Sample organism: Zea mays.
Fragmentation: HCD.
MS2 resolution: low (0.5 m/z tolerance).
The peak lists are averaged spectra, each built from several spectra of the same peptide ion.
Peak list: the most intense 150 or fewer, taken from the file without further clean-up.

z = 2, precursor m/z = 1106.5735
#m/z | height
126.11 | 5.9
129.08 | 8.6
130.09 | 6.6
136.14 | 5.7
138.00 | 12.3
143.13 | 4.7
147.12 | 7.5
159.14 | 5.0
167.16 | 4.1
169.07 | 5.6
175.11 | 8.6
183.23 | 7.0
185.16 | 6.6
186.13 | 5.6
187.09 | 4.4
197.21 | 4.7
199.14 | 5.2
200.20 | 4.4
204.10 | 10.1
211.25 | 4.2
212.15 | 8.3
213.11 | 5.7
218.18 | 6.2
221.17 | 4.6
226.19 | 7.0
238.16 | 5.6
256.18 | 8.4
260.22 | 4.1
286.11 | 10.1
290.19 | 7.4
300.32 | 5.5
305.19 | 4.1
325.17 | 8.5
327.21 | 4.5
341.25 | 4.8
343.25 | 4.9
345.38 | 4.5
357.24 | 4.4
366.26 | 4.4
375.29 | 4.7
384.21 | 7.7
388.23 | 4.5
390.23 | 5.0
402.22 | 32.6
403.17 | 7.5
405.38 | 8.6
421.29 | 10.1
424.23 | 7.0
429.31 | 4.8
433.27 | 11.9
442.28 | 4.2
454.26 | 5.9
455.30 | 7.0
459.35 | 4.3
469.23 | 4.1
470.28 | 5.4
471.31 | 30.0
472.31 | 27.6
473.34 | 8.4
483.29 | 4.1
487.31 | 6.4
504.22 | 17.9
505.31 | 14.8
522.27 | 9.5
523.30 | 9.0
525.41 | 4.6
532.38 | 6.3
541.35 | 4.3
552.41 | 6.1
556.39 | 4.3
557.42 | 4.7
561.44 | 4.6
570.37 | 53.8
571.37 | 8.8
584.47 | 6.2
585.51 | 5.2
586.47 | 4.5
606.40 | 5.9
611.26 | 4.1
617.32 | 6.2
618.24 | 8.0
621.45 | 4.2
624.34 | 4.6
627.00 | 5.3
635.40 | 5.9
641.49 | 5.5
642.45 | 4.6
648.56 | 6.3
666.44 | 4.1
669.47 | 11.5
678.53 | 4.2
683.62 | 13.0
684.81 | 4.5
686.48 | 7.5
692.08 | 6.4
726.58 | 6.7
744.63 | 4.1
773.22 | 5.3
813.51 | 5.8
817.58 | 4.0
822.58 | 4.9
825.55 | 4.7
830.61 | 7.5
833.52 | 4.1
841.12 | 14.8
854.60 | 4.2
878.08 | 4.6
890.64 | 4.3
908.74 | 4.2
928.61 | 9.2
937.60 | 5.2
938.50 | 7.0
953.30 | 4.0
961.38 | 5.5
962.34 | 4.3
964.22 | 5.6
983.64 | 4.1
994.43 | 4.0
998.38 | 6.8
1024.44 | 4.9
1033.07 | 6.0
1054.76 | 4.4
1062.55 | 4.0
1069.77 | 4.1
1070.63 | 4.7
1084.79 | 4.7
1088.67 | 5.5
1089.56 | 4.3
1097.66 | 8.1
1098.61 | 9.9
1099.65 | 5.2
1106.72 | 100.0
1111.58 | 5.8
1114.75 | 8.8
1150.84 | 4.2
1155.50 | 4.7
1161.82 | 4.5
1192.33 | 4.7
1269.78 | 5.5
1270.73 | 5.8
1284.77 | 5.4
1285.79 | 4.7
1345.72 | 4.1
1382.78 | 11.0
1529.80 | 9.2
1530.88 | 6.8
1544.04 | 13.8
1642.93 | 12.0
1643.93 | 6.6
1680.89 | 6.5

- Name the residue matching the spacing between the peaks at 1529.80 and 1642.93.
  For a gap of 113.13, the match is leucine or isoleucine (L/I), with residue mass 113.08.

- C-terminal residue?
  That is lysine (K).

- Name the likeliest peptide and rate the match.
  VADFVHGSDGIGNLFLPAPSAK, very high, 99%

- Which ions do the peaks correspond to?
  147.12: y_1
218.18: y_2
305.19: y_3
402.22: y_4
473.34: y_5
570.37: y_6
830.61: y_8
1114.75: y_11
1284.77: y_13
1544.04: y_16
1680.89: y_17
841.12: y_17++
890.64: y_18++
964.22: y_19++
286.11: b_3
433.27: b_4
532.38: b_5
669.47: b_6
726.58: b_7
813.51: b_8
928.61: b_9
1098.61: b_11
1269.78: b_13
1382.78: b_14
1529.80: b_15
1642.93: b_16
552.41: y_6-H2O
666.44: y_7-NH3
143.13: a_2
405.38: a_4
641.49: a_6
403.17: y_4 isotope
571.37: y_6 isotope
1099.65: b_11 isotope
1285.79: y_13 isotope
1530.88: b_15 isotope
1643.93: b_16 isotope

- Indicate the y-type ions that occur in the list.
  y1, y2, y3, y4, y5, y6, y8, y11, y13, y16, y17, y18 and y19.

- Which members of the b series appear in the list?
  b3, b4, b5, b6, b7, b8, b9, b11, b13, b14, b15 and b16.

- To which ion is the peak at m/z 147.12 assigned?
  What appears at m/z 147.12 is y_1, namely the last residue (K), charge 1+.